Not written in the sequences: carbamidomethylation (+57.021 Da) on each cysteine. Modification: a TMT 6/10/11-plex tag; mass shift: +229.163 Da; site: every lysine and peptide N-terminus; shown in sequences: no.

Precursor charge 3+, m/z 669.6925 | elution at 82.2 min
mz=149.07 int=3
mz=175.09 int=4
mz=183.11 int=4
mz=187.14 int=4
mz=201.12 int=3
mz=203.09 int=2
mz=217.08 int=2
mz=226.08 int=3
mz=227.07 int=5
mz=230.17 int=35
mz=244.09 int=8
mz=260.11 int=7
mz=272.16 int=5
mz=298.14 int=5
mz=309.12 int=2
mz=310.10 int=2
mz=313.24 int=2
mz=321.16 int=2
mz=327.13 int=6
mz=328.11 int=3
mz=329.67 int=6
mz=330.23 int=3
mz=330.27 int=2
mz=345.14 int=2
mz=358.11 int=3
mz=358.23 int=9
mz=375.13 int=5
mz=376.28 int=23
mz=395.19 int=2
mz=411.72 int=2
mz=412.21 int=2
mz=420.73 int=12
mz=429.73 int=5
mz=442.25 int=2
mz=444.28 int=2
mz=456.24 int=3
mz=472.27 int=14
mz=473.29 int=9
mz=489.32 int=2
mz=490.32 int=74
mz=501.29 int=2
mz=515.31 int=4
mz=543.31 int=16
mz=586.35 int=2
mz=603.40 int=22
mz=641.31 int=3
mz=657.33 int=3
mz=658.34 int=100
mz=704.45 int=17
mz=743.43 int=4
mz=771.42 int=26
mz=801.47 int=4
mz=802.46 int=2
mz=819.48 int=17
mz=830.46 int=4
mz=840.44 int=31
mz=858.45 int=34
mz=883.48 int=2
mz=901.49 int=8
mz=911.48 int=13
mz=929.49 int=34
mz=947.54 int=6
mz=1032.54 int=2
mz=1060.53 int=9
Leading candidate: QNADISAMQDTINK
Estimated probability: 0.99
Elemental formula: C78[13C]8H145N21[15N]2O29S
Mass error: +2.4 ppm
Intensity explained: 87%
Bond coverage: 13 of 13
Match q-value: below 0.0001
Source protein: Neurofilament light polypeptide (Nefl, P08551)
Location: 341-354
Precursor neutral mass: 2006.056 Da
Order not shown by the fragments: none
Identified fragments: 175.09 = internal AM-CO, 183.11 = internal IS-H2O, 201.12 = internal IS, 203.09 = internal AM, 217.08 = internal DT, 230.17 = intact tag, 244.09 = internal QD, 260.11 = internal MQ, 272.16 = internal ISA, 327.13 = internal QDT-H2O, 330.23 = a1+, 345.14 = internal QDT, 358.23 = b1+, 375.13 = internal MQD, 376.28 = y1+, 444.28 = a2+, 472.27 = b2+, 473.29 = y2-NH3+, 490.32 = y2+, 515.31 = a3+, 543.31 = b3+, 603.40 = y3+, 641.31 = b4-NH3+, 658.34 = b4+, 704.45 = y4+, 743.43 = a5+, 771.42 = b5+, 801.47 = y5-H2O+, 802.46 = y5-NH3+, 819.48 = y5+, 830.46 = a6+, 840.44 = b6-H2O+, 858.45 = b6+, 901.49 = a7+, 911.48 = b7-H2O+, 929.49 = b7+, 947.54 = y6+, 1032.54 = a8+, 1060.53 = b8+

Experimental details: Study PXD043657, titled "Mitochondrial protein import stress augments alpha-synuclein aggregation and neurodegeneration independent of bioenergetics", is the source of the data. Sample source (organism): Mus musculus. Sample details: material: spinal cord, Triton X-100 insoluble fraction; extract: 0.5% Triton X-100 insoluble fraction. The proteins were cleaved with trypsin. The spectra were recorded on Orbitrap Fusion Lumos.